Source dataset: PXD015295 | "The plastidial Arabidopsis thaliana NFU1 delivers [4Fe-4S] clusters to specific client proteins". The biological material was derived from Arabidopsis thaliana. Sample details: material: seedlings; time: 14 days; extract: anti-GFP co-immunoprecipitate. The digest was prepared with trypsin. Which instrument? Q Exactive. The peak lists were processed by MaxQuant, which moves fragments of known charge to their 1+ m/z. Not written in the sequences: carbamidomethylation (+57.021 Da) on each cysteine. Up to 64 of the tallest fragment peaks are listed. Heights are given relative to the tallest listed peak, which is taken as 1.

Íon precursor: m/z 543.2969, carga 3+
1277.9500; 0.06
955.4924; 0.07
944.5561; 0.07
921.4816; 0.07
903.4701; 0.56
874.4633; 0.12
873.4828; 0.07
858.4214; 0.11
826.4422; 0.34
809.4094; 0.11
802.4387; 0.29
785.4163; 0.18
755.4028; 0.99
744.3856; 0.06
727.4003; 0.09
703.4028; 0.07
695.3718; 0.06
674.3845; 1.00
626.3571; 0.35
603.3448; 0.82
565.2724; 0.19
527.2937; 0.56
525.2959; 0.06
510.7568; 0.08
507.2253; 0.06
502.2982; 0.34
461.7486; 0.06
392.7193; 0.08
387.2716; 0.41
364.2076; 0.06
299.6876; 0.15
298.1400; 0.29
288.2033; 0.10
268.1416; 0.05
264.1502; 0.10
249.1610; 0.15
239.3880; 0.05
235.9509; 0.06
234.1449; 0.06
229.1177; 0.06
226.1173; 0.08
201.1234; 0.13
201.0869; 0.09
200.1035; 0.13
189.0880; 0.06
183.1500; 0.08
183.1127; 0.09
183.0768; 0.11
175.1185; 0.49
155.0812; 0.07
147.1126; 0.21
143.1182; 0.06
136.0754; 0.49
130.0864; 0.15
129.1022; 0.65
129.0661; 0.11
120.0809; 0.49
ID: LRQEVEAQATDVLR
Estimated confidence: secure
Formula: C68H118N22O24 | Precursor error: -0.0 ppm | Bond coverage: 10 of 13 | Measured neutral mass: 1626.869 Da | Order not shown by the fragments: L1-E4
Fragment ions: 674.38 -> y(6), 755.40 -> b(6), 603.34 -> y(5), 527.29 -> b(4), 175.12 -> y(1), 387.27 -> y(3), 626.36 -> b(5), 826.44 -> b(7), 502.30 -> y(4), 802.44 -> y(7), 785.42 -> y(7)-17, 200.10 -> int AQ, 201.12 -> int EV-28, 809.41 -> b(7)-17, 183.08 -> int EA-18, 264.15 -> b(4)^2, 288.20 -> y(2), 201.09 -> int EA, 392.72 -> y(7)-18^2, 873.48 -> y(8), 229.12 -> int EV